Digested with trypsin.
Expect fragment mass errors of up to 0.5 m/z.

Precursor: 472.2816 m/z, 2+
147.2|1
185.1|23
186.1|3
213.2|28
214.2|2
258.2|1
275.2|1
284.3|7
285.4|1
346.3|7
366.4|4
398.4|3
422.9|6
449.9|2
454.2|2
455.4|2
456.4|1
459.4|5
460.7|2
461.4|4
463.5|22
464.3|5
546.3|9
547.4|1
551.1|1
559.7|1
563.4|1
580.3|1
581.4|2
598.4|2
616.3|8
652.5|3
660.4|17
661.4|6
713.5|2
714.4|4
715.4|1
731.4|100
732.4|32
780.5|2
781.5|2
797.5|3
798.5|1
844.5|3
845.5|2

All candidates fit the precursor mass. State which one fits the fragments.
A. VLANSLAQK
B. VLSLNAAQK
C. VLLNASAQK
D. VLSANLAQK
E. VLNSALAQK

A - VLANSLAQK. Matched b and y ions: 15 for A, 10 for B, 10 for C, 11 for D and 11 for E.

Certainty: 99%
Peak labels: 147.2 -> y1 | 275.2 -> y2 | 346.3 -> y3 | 459.4 -> y4 | 546.3 -> y5 | 660.4 -> y6 | 731.4 -> y7 | 366.4 -> y7++ | 844.5 -> y8 | 422.9 -> y8++ | 213.2 -> b2 | 284.3 -> b3 | 398.4 -> b4 | 598.4 -> b6 | 797.5 -> b8 | 714.4 -> y7-NH3 | 581.4 -> b6-NH3 | 652.5 -> b7-NH3 | 780.5 -> b8-NH3 | 185.1 -> a2 | 463.5 -> prec-H2O++ | 547.4 -> y5 M+1 | 661.4 -> y6 M+1 | 715.4 -> y7-NH3 M+1 | 732.4 -> y7 M+1 | 798.5 -> b8 M+1